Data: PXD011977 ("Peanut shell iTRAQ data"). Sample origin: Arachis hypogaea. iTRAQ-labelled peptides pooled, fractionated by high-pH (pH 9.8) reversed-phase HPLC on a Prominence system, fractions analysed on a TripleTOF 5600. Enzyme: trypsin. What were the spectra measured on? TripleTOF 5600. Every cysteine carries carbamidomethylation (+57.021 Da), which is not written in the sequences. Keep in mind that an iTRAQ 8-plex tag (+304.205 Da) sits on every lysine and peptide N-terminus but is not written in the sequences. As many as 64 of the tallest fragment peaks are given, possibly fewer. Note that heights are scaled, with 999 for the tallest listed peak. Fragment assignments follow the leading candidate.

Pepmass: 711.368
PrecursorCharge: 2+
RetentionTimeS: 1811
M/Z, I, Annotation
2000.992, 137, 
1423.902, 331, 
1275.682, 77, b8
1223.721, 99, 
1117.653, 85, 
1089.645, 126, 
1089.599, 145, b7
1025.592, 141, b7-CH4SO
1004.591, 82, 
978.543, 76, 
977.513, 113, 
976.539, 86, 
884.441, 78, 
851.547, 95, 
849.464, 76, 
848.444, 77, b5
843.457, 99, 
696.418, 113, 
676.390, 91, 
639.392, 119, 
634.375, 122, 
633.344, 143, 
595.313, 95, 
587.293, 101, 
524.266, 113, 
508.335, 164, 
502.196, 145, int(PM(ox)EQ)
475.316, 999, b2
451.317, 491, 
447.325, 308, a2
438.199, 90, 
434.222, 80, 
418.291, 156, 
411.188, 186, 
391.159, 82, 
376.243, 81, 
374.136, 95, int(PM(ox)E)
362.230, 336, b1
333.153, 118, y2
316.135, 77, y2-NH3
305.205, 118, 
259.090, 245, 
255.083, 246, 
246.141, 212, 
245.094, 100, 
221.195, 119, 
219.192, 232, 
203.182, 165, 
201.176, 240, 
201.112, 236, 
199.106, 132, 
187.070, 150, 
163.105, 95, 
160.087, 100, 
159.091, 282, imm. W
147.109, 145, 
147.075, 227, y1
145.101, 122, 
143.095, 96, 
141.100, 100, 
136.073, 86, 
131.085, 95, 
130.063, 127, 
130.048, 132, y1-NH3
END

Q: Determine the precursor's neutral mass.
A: Computed: 1420.721 Da. Method: (m/z − 1.00728) × 2.

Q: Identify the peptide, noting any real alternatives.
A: GIPM(ox)EQLWQ
Estimated confidence: 0.98

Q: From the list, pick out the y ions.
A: y1 and y2.

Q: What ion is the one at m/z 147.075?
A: The peak at m/z 147.075 is y1: the last residue (Q), charge 1+.

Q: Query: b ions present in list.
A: b1, b2, b5, b7 and b8.

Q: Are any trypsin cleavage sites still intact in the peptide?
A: No missed cleavages.